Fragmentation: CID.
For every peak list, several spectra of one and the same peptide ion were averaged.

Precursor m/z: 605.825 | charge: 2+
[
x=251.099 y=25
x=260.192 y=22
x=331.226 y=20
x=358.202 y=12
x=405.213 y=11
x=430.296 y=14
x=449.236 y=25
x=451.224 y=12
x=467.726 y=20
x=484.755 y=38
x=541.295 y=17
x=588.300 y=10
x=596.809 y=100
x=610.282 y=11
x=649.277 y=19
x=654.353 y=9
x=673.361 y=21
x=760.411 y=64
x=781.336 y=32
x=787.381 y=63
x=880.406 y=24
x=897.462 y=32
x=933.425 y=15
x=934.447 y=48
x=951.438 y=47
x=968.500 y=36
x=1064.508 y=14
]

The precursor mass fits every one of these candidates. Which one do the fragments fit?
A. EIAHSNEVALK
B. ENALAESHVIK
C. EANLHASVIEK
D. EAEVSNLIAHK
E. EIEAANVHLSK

A

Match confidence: confident
Ions assigned:
260.192,y2
331.226,y3
430.296,y4
760.411,y7
897.462,y8
449.236,y8^2+
968.500,y9
484.755,y9^2+
541.295,y10^2+
451.224,b4
781.336,b7
880.406,b8
951.438,b9
1064.508,b10
933.425,b9-H2O
596.809,precursor-H2O^2+